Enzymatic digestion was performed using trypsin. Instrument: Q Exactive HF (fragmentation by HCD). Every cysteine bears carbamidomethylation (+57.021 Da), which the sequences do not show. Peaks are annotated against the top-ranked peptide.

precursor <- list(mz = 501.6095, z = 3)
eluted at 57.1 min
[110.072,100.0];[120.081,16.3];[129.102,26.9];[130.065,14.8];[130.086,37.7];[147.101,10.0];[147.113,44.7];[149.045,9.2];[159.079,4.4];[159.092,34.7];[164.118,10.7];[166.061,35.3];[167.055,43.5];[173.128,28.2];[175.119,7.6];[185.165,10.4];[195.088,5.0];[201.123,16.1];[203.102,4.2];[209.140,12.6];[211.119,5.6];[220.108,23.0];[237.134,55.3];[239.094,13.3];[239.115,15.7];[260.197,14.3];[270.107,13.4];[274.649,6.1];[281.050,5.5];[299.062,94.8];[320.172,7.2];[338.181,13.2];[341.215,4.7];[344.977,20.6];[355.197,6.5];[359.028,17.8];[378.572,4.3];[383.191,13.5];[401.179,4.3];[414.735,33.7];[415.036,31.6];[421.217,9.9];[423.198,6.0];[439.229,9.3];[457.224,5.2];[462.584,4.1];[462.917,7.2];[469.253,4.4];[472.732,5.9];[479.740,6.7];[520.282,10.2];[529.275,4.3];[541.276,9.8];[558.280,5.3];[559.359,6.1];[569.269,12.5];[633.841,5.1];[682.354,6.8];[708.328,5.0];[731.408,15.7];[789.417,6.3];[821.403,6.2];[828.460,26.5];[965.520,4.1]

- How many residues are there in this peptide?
  It has 13 residues.

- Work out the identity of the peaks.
  110.072  imm(H)
129.102  y1-H2O
130.086  y1-NH3
147.113  y1
159.092  imm(W)
173.128  internal TV-CO
201.123  internal TV
209.140  a2
211.119  internal HT-CO
237.134  b2
239.115  internal HT
260.197  y2
270.107  internal PGD
320.172  b3-H2O
338.181  b3
383.191  internal PGDL
414.735  y7++
439.229  internal HTVT
472.732  b9++
520.282  b5-H2O
529.275  b10++
559.359  y4
569.269  internal PGDLW
633.841  y11++
682.354  internal PGDLWL
731.408  y6
828.460  y7
965.520  y8

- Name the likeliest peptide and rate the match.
  VHTVTHPGDLWLK
Confidence: 0.99
Runners-up: none